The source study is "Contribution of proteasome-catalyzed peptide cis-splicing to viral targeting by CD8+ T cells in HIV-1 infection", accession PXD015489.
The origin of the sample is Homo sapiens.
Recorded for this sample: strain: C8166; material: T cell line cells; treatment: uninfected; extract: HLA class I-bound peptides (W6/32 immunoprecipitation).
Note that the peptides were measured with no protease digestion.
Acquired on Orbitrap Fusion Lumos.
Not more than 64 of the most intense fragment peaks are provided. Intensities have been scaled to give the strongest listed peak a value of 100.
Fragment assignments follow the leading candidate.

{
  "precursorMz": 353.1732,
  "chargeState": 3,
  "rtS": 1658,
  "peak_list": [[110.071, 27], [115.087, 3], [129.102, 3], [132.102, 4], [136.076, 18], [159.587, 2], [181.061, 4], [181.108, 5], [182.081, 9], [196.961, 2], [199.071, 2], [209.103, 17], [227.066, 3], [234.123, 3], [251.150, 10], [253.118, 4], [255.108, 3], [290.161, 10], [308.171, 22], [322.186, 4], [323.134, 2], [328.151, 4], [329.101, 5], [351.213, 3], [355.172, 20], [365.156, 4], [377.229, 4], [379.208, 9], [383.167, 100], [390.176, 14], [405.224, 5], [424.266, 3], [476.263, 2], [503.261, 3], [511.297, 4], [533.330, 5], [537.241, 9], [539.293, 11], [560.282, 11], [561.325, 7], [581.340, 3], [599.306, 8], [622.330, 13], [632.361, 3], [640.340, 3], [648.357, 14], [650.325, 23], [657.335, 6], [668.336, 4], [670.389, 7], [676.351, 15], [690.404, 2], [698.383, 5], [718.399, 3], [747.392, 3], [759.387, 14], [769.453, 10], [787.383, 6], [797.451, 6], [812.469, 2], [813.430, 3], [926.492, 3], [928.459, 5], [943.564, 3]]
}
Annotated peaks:
imm(H)	110.071
imm(Y)	136.076
internal-HA-CO	181.108
y1	182.081
internal-HA	209.103
b2-H2O	227.066
internal-LH	251.150
y2	253.118
internal-GLH	308.171
internal-LHA	322.186
internal-GLHA	379.208
b3-H2O	383.167
y3	390.176
internal-PGLH	405.224
internal-RPGL	424.266
internal-PGLHA	476.263
y4	503.261
b5-H2O	537.241
y5	560.282
a6	640.340
b6-H2O	650.325
y6	657.335
b6	668.336
b7-H2O	787.383
y7	813.430
y8	928.459
First choice: EDRPGLHAY (confidence 99%)
Modified residues: none
Monoisotopic mass: 1056.4989 Da
Error: -1.0 ppm
Matched intensity: 60%
Bonds covered: 8 of 8
Residues the ladder does not order: none